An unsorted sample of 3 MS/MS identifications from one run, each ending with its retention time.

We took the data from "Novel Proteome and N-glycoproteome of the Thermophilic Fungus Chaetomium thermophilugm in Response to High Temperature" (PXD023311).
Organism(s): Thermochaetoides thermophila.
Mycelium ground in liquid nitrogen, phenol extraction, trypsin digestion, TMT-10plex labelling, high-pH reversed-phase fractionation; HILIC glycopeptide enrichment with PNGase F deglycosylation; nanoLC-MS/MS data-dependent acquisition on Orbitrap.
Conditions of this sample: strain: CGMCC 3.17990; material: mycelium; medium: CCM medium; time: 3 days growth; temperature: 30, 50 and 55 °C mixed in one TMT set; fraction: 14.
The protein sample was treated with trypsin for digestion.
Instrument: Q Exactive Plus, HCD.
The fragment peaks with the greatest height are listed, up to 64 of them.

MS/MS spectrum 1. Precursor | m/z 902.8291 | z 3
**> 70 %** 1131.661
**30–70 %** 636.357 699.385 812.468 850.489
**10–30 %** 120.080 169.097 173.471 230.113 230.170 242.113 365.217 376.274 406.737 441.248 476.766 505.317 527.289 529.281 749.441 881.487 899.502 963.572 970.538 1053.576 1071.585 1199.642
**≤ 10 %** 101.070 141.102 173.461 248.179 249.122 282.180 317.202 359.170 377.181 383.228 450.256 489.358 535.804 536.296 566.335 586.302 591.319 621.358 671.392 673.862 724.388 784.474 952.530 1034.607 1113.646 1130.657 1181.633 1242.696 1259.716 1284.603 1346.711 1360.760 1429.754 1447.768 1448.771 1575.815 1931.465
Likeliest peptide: [TMT6plex]-SPN[Deamidated]GLLSATQFTQPALTLMEK[TMT6plex]
Certainty: 0.98
Fragment assignments: imm(Q) (101.070) | imm(F) (120.080) | PA-CO internal (141.102) | PA internal (169.097) | TQ internal (230.113) | whole tag (230.170) | FT internal (249.122) | PAL internal (282.180) | b1+ (317.202) | TQF-H2O internal (359.170) | y1+ (376.274) | TQF internal (377.181) | PALT internal (383.228) | y2+ (505.317) | b3+ (529.281) | y8++ (566.335) | b4+ (586.302) | y9-H2O++ (621.358) | y3+ (636.357) | a5+ (671.392) | b5+ (699.385) | y4+ (749.441) | a6+ (784.474) | b6+ (812.468) | y5+ (850.489) | b7-H2O+ (881.487) | b7+ (899.502) | b8-H2O+ (952.530) | y6+ (963.572) | b8+ (970.538) | y7+ (1034.607) | b9-H2O+ (1053.576) | b9+ (1071.585) | y8-H2O+ (1113.646) | y8+ (1131.661) | b10-H2O+ (1181.633) | b10+ (1199.642) | y9-NH3+ (1242.696) | y9+ (1259.716) | b11+ (1346.711) | y10+ (1360.760) | b12-H2O+ (1429.754) | b12+ (1447.768) | b12+ isotope (1448.771) | b13+ (1575.815)
Retention time: 34.2 min

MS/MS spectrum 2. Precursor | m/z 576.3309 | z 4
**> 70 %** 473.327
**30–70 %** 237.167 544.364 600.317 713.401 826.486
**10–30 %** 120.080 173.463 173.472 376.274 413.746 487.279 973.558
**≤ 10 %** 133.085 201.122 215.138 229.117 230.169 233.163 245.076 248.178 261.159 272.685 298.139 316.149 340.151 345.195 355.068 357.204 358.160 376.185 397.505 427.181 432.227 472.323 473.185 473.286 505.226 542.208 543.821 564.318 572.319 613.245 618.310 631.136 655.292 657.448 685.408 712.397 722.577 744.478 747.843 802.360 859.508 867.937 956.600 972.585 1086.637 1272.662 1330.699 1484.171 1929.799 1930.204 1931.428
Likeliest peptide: [TMT6plex]-N[Deamidated]SPAIIFIDEIDSIAPK[TMT6plex]
Certainty: 0.90
Fragment assignments: imm(F) (120.080) | SI internal (201.122) | ID internal (229.117) | whole tag (230.169) | IF-CO internal (233.163) | y2++ (237.167) | DE internal (245.076) | IF internal (261.159) | y3++ (272.685) | IDS-H2O internal (298.139) | IDS internal (316.149) | IDE-H2O internal (340.151) | b1+ (345.195) | IDE internal (358.160) | FID internal (376.185) | y1+ (376.274) | b2+ (432.227) | DEID internal (473.185) | y2+ (473.327) | FIDE internal (505.226) | y3+ (544.364) | a4+ (572.319) | b4+ (600.317) | y4+ (657.448) | a5+ (685.408) | b5+ (713.401) | y5+ (744.478) | b6+ (826.486) | y6+ (859.508) | y7+ (972.585) | b7+ (973.558) | b8+ (1086.637) | b10+ (1330.699)
Retention time: 37.4 min

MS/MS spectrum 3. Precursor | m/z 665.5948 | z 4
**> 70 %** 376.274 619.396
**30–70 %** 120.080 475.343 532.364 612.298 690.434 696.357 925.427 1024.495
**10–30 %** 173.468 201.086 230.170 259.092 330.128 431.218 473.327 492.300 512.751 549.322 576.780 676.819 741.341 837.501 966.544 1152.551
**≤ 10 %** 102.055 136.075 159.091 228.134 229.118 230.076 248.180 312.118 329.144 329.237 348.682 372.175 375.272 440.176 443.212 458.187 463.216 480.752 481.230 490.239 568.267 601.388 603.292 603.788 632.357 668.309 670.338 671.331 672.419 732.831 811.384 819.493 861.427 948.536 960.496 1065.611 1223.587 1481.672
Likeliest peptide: [TMT6plex]-VYGM[Oxidation]N[Deamidated]NVQAEELVEFASGVK[TMT6plex]
Certainty: 0.90
Also possible: [TMT6plex]-VYGM[Oxidation]NN[Deamidated]VQAEELVEFASGVK[TMT6plex] [0.10]
Same sequence; the site is what is uncertain.
Fragment assignments (top candidate): imm(E) (102.055) | imm(F) (120.080) | imm(Y) (136.075) | AE internal (201.086) | VQ internal (228.134) | VE internal (229.118) | N[Deamidated]N internal (230.076) | whole tag (230.170) | EE internal (259.092) | AEE-H2O internal (312.118) | N[Deamidated]NV internal (329.144) | b1+ (329.237) | AEE internal (330.128) | EEL internal (372.175) | y1+ (376.274) | AEEL internal (443.212) | QAEE internal (458.187) | y2+ (475.343) | b2+ (492.300) | y3+ (532.364) | b3+ (549.322) | y4-H2O+ (601.388) | y4+ (619.396) | b4-CH4SO+ (632.357) | y5-H2O+ (672.419) | y5+ (690.434) | b4+ (696.357) | b5+ (811.384) | y6-H2O+ (819.493) | y6+ (837.501) | b6-CH4SO+ (861.427) | b6+ (925.427) | y7-H2O+ (948.536) | b7-CH4SO+ (960.496) | y7+ (966.544) | b7+ (1024.495) | y8+ (1065.611) | b8+ (1152.551) | b9+ (1223.587) | b11+ (1481.672)
Retention time: 33.5 min